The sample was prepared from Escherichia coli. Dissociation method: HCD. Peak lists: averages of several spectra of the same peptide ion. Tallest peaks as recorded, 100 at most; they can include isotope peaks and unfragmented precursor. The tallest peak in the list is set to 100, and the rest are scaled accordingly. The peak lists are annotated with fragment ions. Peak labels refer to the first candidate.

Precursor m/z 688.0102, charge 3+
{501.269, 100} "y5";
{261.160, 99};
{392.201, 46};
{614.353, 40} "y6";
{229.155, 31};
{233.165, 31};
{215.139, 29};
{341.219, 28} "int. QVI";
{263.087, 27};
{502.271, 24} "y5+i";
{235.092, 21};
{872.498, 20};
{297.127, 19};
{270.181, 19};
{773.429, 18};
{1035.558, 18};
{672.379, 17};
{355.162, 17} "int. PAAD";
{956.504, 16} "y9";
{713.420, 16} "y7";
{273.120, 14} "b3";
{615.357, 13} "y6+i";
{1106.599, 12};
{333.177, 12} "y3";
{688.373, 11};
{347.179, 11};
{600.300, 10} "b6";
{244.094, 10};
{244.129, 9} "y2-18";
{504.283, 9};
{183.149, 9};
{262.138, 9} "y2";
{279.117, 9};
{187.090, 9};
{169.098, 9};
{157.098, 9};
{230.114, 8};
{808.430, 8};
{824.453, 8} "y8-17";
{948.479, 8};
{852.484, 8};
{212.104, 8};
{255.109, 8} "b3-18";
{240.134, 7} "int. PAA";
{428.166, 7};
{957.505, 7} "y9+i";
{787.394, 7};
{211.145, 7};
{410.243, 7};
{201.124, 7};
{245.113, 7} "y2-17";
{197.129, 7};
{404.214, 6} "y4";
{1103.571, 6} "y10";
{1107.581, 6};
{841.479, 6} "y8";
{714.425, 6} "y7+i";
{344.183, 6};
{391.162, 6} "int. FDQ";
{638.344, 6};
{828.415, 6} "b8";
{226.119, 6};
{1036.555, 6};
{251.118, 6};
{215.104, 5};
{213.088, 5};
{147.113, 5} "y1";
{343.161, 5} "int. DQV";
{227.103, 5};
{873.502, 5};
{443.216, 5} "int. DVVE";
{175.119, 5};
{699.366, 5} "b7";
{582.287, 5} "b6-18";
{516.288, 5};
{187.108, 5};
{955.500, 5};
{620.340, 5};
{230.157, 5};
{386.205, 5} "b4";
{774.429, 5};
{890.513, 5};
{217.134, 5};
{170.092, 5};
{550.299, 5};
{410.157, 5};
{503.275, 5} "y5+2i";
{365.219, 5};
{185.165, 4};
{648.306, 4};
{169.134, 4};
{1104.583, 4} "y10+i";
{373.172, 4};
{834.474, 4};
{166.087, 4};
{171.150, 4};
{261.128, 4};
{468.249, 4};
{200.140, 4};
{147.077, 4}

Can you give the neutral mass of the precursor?
The calculation (m/z − 1.00728) × 3 returns 2061.009 Da.

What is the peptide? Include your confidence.
GSQIDVVEMFDQVIPAADK
Match confidence: near certain, 99%

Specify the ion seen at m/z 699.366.
m/z 699.366 represents b7, namely the first 7 residues (GSQIDVV), charge 1+.